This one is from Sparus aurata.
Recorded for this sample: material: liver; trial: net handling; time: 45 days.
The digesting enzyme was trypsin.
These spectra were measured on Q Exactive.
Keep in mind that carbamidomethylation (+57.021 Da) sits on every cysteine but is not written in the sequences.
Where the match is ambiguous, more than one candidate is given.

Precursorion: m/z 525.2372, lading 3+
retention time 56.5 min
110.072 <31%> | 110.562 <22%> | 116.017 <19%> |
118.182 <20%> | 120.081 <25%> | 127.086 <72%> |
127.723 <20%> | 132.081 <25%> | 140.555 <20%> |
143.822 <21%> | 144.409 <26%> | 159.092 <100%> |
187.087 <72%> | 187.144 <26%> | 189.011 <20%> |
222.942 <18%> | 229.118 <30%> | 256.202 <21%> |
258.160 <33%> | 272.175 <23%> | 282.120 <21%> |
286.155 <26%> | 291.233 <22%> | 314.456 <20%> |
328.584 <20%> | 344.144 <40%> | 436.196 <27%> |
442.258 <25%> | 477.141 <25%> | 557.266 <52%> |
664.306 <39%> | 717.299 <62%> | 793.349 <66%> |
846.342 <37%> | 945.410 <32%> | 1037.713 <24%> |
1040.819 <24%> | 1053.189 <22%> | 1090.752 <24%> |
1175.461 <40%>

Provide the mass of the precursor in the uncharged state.
M = (m/z − 1.00728) × 3 = 1572.690 Da.

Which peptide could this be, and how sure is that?
VWLDDVECSGHEK - secure, 99%

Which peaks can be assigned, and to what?
557.266	y5
717.299	y6
846.342	y7
945.410	y8
1175.461	y10
286.155	b2
258.160	a2
282.120	internal-SGH
344.144	internal-LDD
110.072	imm H
159.092	imm W

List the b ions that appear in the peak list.
b2.

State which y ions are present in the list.
y5, y6, y7, y8 and y10.

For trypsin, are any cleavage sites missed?
No site was missed.